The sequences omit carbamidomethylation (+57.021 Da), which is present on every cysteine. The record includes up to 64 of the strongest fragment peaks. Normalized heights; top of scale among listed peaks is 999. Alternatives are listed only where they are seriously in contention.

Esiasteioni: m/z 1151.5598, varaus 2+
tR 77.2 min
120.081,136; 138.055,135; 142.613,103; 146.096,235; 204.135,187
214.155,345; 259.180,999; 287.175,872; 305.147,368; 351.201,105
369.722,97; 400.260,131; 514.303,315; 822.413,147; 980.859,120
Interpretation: [Delta:H(2)C(2)]-LFIGGLSYETEEDSLAEAFGK
ID confidence: 0.40
Measured neutral mass: 2301.105 Da
Peak labels:
y2	204.14
y3	351.20
b2	287.18
b3	400.26
b5	514.30
a2	259.18
immonium F	120.08

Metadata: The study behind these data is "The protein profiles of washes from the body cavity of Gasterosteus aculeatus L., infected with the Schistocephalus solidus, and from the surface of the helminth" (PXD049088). The study covers Gasterosteus aculeatus and Schistocephalus solidus. Sample details: setting: wild-caught, freshwater lake. The sample was digested using trypsin. Recorded on Q Exactive HF-X.